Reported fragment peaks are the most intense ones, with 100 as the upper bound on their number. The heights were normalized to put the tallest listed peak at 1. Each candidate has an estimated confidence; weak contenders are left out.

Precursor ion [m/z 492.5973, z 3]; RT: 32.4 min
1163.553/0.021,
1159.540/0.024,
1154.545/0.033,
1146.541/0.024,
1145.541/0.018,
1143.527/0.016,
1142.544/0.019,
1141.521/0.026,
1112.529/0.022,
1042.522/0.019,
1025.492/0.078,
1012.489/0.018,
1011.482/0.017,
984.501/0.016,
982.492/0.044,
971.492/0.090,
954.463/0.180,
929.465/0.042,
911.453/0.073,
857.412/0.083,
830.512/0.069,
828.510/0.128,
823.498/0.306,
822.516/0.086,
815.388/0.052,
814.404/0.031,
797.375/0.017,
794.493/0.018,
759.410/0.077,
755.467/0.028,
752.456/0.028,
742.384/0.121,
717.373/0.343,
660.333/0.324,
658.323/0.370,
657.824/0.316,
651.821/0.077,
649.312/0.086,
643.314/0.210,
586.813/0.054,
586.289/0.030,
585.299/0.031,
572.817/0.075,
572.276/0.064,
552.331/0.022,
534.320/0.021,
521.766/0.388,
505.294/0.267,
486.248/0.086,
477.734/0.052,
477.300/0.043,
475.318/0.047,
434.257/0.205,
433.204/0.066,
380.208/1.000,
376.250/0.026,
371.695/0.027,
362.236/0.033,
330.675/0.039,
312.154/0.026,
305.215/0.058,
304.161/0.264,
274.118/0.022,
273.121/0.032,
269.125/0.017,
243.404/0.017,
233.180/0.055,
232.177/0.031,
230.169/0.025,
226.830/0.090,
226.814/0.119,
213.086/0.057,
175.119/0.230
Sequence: (+304.21)-EAPDVAREER (99%)
Monoisotopic mass: 1474.7701 Da; Error: +0.0 ppm; Bonds covered: 7 of 9; Protein: Flp pilus assembly protein TadA (TadA, Q6MRH3); Protein positions: 332-341; Organism: Bdellovibrio bacteriovorus
Assignments:
  175.119 y1
  213.086 internal-PD
  304.161 y2
  305.215 cleaved tag
  312.154 internal-PDV
  330.675 y5^2
  371.695 y6-NH3^2
  380.208 y6^2
  433.204 y3
  434.257 b1
  477.300 a2
  477.734 y8-NH3^2
  486.248 y8^2
  505.294 b2
  521.766 y9^2
  572.276 y4-NH3
  586.813 b8^2
  643.314 y5-NH3
  717.373 b4
  742.384 y6-NH3
  759.410 y6
  857.412 y7-NH3
  954.463 y8-NH3
  971.492 y8
  1025.492 y9-NH3
  1042.522 y9

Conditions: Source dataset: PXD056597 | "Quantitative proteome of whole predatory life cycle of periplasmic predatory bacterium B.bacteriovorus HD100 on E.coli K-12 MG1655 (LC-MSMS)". The sample was sourced from Bdellovibrio bacteriovorus HD100. The sample: strain: HD100 and K-12 MG1655; material: cell pellet; genotype: wild type; medium: Ca/HEPES buffer. The sample was digested using trypsin. Analysis was carried out on Orbitrap Fusion Lumos.